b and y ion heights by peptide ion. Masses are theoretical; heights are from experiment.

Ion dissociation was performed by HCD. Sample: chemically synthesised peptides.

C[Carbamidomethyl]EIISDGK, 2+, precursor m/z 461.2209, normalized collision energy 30
1. 147.1128 / 32 y1
2. 204.1343 / 61 y2
3. 290.0805 / 100 b2
4. 319.1612 / 37 y3
5. 403.1646 / 43 b3
6. 406.1932 / 96 y4
7. 516.2487 / 11 b4
8. 519.2773 / 72 y5
9. 632.3614 / 91 y6
10. 761.4039 / 20 y7

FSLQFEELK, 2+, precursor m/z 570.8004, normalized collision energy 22
1. 147.1128 / 22 y1
2. 235.1077 / 100 b2
3. 260.1969 / 26 y2
4. 348.1918 / 9 b3
5. 389.2395 / 13 y3
6. 397.2082 / 4 y6++
7. 453.7502 / 81 y7++
8. 476.2504 / 23 b4
9. 497.2662 / 10 y8++
10. 518.2820 / 20 y4
11. 623.3188 / 4 b5
12. 665.3505 / 55 y5
13. 752.3614 / 2 b6
14. 793.4091 / 47 y6
15. 881.4039 / 4 b7
16. 906.4931 / 55 y7
17. 993.5251 / 30 y8

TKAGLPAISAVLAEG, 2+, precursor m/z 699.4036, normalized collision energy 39
1. 205.0819 / 31 y2
2. 230.1499 / 31 b2
3. 276.1190 / 27 y3
4. 301.1870 / 7 b3
5. 320.1949 / 9 b7++
6. 358.2085 / 6 b4
7. 376.7369 / 15 b8++
8. 389.2031 / 6 y4
9. 420.2529 / 23 b9++
10. 455.7715 / 13 b10++
11. 471.2926 / 78 b5
12. 505.3057 / 5 b11++
13. 568.3453 / 8 b6
14. 639.3824 / 59 b7
15. 752.4665 / 37 b8
16. 839.4985 / 20 b9
17. 910.5356 / 100 b10
18. 1009.6041 / 73 b11
19. 1122.6881 / 7 b12

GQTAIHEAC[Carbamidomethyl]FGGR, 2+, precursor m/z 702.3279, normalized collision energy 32
1. 175.1190 / 4 y1
2. 186.0873 / 19 b2
3. 232.1404 / 2 y2
4. 287.1350 / 14 b3
5. 289.1619 / 4 y3
6. 358.1721 / 17 b4
7. 436.2303 / 5 y4
8. 467.2034 / 46 y8++
9. 471.2562 / 4 b5
10. 523.7454 / 10 y9++
11. 559.2640 / 10 y10++
12. 596.2609 / 8 y5
13. 608.3151 / 8 b6
14. 609.7878 / 18 y11++
15. 667.2980 / 36 y6
16. 673.8171 / 1 y12++
17. 737.3577 / 6 b7
18. 796.3406 / 49 y7
19. 808.3948 / 2 b8
20. 933.3995 / 100 y8
21. 968.4254 / 2 b9
22. 1046.4836 / 31 y9
23. 1115.4939 / 2 b10
24. 1117.5208 / 17 y10
25. 1218.5684 / 15 y11

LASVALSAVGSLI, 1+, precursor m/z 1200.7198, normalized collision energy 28
1. 272.1605 / 38 b3
2. 371.2289 / 49 b4
3. 442.2660 / 100 b5
4. 555.3501 / 54 b6
5. 713.4192 / 81 b8
6. 812.4876 / 94 b9
7. 869.5091 / 29 b10
8. 956.5411 / 42 b11

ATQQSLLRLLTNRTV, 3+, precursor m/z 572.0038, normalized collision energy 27
1. 118.0863 / 1 y1
2. 173.0921 / 19 b2
3. 295.6665 / 1 y5++
4. 301.1506 / 2 b3
5. 375.2350 / 1 y3
6. 429.2092 / 3 b4
7. 449.7589 / 10 b8++
8. 486.8011 / 11 y8++
9. 489.2780 / 4 y4
10. 506.3009 / 4 b9++
11. 516.2413 / 1 b5
12. 543.3431 / 17 y9++
13. 562.8430 / 3 b10++
14. 590.3256 / 26 y5
15. 599.8851 / 16 y10++
16. 613.3668 / 1 b11++
17. 643.4012 / 63 y11++
18. 703.4097 / 6 y6
19. 707.4304 / 100 y12++
20. 771.4597 / 96 y13++
21. 816.4938 / 3 y7
22. 821.9836 / 5 y14++
23. 898.5105 / 1 b8
24. 1011.5945 / 2 b9

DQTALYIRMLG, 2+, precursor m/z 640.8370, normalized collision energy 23
1. 189.1234 / 28 y2
2. 244.0928 / 93 b2
3. 345.1405 / 41 b3
4. 416.1776 / 37 b4
5. 476.2650 / 50 y4
6. 481.2587 / 60 b8++
7. 519.2943 / 7 y9++
8. 529.2617 / 39 b5
9. 546.7789 / 52 b9++
10. 589.3490 / 88 y5
11. 603.3210 / 77 b10++
12. 692.3250 / 17 b6
13. 752.4124 / 100 y6
14. 805.4091 / 8 b7
15. 865.4964 / 89 y7
16. 936.5335 / 56 y8
17. 961.5101 / 15 b8
18. 1037.5812 / 71 y9
19. 1092.5507 / 35 b9

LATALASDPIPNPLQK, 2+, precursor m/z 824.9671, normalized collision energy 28
1. 147.1128 / 13 y1
2. 185.1284 / 18 b2
3. 275.1714 / 9 y2
4. 286.1761 / 24 b3
5. 357.2133 / 34 b4
6. 470.2973 / 30 b5
7. 485.3082 / 32 y4
8. 541.3344 / 18 b6
9. 696.4039 / 83 y6
10. 743.3934 / 29 b8
11. 840.4462 / 7 b9
12. 906.5407 / 100 y8
13. 1021.5677 / 25 y9
14. 1108.5997 / 53 y10
15. 1179.6368 / 47 y11
16. 1292.7208 / 17 y12